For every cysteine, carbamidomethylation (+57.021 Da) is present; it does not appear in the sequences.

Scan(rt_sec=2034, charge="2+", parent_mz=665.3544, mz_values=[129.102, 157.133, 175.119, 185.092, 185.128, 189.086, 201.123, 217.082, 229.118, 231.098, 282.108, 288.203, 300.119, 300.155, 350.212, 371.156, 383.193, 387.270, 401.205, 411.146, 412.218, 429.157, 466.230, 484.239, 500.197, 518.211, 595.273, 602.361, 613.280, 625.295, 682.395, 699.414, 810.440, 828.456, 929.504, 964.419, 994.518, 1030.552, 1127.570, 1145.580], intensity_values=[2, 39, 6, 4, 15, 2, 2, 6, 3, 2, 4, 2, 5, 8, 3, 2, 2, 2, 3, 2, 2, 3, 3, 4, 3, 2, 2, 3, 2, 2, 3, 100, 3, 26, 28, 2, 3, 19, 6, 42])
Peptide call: AIDTTEPSQVIR (confidence 0.99)
Chemical formula: C56H96N16O21; Calculated mass: 1328.6936 Da; Matched intensity: 90%; Cleavages seen: 9 of 11; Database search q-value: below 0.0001; Protein: E3 ubiquitin-protein ligase PEP5 (SMACR_04158, A0A8S8ZQ59); Neutral mass: 1328.694 Da; Stretches of unproven order: A1-I2, S8-Q9
Annotated peaks:
- 157.133: a2
- 175.119: y1
- 185.092: int. PS
- 185.128: b2
- 189.086: int. DT-CO
- 201.123: int. ID-CO
- 217.082: int. DT
- 229.118: int. ID
- 231.098: int. TE
- 288.203: y2
- 300.155: b3
- 350.212: y6^2+
- 383.193: b4-H2O
- 387.270: y3
- 401.205: b4
- 412.218: int. PSQV
- 484.239: b5-H2O
- 602.361: y5
- 613.280: b6-H2O
- 699.414: y6
- 810.440: y7-H2O
- 828.456: y7
- 929.504: y8
- 1030.552: y9
- 1127.570: y10-H2O
- 1145.580: y10

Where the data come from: Origin (species): Sordaria macrospora. Sample details: strain: R19027 (wild type); genotype: wild type; genome: PRJNA391581; material: mycelium; time: 7 days; medium: BMM liquid medium; method: trypsin digestion, pH 8. Proteins were cut into peptides with trypsin.